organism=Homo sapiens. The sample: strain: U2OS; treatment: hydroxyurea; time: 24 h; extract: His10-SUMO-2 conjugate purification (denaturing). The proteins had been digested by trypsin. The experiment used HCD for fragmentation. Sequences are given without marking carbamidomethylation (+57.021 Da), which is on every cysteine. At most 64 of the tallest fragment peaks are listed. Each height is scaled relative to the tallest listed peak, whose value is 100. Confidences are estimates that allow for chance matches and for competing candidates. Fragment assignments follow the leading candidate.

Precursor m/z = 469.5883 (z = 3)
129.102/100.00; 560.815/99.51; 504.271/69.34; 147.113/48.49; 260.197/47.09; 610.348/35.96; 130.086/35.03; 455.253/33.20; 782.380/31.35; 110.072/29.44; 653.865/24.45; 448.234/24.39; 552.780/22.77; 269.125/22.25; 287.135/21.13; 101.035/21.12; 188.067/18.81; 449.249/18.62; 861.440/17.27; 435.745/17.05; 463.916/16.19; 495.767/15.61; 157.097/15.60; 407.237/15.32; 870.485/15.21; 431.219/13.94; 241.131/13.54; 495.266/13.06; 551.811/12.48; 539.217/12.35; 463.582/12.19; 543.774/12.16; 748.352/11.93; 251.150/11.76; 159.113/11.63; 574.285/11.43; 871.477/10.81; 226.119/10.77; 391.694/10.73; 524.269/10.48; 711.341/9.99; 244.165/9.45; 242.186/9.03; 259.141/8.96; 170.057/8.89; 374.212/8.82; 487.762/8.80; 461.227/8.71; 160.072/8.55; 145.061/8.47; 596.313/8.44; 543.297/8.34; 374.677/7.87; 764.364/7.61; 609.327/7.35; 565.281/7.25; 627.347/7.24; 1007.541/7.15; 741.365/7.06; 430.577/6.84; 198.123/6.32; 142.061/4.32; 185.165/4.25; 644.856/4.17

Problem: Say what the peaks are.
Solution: b1 101.04, imm. H 110.07, y1-H2O 129.10, y1-NH3 130.09, y1 147.11, a2 160.07, b2-H2O 170.06, b2 188.07, y2-H2O 242.19, int LH 251.15, a3 259.14, y2 260.20, b3-H2O 269.13, b3 287.14, y9³⁺ 374.21, y10³⁺ 407.24, y7²⁺ 435.75, p-H2O³⁺ 463.58, p-NH3³⁺ 463.92, y8-H2O²⁺ 495.27, y8-H2O²⁺ M+1 495.77, y8²⁺ 504.27, y9-H2O²⁺ 551.81, y9²⁺ 560.82, b10-H2O²⁺ 565.28, b10²⁺ 574.29, y10²⁺ 610.35, y5 627.35, y11-H2O²⁺ 644.86, y11²⁺ 653.87, y7 870.49, y8 1007.54

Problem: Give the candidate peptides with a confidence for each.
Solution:
- [Carbamyl]-GSVLHSRHTELK (almost certain, 99%)